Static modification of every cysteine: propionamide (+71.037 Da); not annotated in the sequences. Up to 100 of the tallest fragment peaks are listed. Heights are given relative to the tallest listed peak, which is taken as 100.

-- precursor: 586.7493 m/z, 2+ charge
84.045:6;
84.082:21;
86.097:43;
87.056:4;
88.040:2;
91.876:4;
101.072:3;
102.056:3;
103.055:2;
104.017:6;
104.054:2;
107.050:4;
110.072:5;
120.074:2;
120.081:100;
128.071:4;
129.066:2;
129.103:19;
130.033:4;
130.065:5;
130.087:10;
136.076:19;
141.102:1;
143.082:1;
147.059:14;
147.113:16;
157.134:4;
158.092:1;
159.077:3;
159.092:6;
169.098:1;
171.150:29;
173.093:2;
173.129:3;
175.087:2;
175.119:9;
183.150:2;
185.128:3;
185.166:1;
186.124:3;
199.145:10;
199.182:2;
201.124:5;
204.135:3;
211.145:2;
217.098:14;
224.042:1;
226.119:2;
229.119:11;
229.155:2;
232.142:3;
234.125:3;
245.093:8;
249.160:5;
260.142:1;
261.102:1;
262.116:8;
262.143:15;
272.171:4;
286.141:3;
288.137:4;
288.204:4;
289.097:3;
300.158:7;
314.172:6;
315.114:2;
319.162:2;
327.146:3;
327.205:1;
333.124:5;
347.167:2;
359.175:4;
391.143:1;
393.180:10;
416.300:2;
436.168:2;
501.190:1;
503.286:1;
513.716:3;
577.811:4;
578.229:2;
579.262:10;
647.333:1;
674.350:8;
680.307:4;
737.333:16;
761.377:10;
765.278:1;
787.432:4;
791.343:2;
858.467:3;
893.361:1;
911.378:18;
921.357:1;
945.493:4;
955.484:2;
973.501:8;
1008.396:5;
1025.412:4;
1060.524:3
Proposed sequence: FNCGTWMDK - very high
Modifications: only the fixed ones
Molecular formula: C51H73N13O15S2
Monoisotopic mass: 1171.4791 Da
Mass error: +4.3 ppm
Intensity explained: 45%
Cleavages seen: 8 of 8
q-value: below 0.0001
Protein's organism: Homo sapiens
Assigned peaks: imm. K-NH3 84.08 | imm. N 87.06 | imm. D 88.04 | imm. M 104.05 | imm. F 120.08 | y1-H2O 129.10 | y1-NH3 130.09 | y1 147.11 | imm. W 159.09 | a2 234.13 | b2-NH3 245.09 | b2 262.12 | y2 262.14 | internal CGT-H2O 315.11 | internal CGT 333.12 | y3 393.18 | b3 436.17 | prec-NH3^2 578.23 | y4 579.26 | y5 680.31 | y6 737.33 | y7-H2O 893.36 | y7 911.38 | y8-NH3 1008.40 | y8 1025.41
Probable co-eluting peptide: VVDALGNAIDGK/2 at m/z 586.32, with b2 199.15 | y2 204.14 | b3 314.17 | y3 319.16 | y5 503.29 | y7 674.35 | y8 787.43 | y9 858.47 | y10 973.50

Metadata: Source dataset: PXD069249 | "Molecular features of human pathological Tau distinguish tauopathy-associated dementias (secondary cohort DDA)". Source species: Homo sapiens. The sample: material: brain tissue, Brodmann area 39; extract: sarkosyl-insoluble fraction; clinical group: Pick's disease. Proteins were digested with trypsin. Instrument: Q Exactive HF; fragmentation: HCD.